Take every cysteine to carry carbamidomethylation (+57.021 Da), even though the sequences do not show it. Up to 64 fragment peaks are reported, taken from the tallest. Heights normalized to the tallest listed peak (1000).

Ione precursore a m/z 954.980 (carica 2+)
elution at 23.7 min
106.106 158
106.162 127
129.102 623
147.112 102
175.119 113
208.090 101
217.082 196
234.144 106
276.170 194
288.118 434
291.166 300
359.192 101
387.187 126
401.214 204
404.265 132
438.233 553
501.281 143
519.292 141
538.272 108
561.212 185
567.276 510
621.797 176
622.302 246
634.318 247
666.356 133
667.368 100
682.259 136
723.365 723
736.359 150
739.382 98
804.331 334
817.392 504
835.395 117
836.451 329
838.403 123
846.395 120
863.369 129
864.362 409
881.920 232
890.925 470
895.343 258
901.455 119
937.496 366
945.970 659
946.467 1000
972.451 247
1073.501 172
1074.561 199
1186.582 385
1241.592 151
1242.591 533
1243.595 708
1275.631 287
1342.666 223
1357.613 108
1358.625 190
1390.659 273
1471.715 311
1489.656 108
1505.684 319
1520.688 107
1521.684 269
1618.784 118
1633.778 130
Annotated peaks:
precursor-NH3++ 946.467
y7 723.365
b11 1243.595
precursor-H2O++ 945.970
y1-H2O 129.102
y4 438.233
y5 567.276
y15++ 817.392
y16++ 890.925
b10 1186.582
y9 937.496
y8 836.451
y14 1505.684
b13 1471.715
y3 291.166
y12 1275.631
y13 1390.659
b5 634.318
b8 972.451
b11++ 622.302
b16++ 881.920
b12 1342.666
y10 1074.561
b2 276.170
b9 1073.501
b13++ 736.359
b4-H2O 501.281
b4 519.292
b3 404.265
y15 1633.778
b15++ 838.403
b14 1618.784
b7 835.395
y2 234.144
y1 147.112
Shortlist:
#1 KFKDDSNHTIGVEFGSK	confident
Modifications: none
Molecular formula: C84H129N23O28
Theoretical neutral mass: 1907.9377 Da
Bond coverage: 15 of 16
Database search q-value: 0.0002
Protein match: Ras-related protein Rab-4A (RAB4A, P20338)
Position in protein: 37-53
Residues the ladder does not order: S6-N7
Likely also present: TDAVYDPAEYDKHPER (2+), giving y1 175.119, b2 217.082, b3 288.118, b4 387.187, y3 401.214, y4 538.272, y10 1241.592

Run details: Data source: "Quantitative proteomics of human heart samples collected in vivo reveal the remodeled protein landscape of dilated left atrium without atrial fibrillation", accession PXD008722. Organism of origin: Homo sapiens. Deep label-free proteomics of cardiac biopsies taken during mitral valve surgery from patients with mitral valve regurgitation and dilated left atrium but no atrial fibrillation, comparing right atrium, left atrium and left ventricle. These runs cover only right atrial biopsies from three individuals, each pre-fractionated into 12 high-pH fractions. The sample: material: right atrium biopsy; clinical group: mitral valve regurgitation; fraction: 9. Protein digestion was performed with trypsin. Spectra were acquired by HCD fragmentation; the instrument was Q Exactive.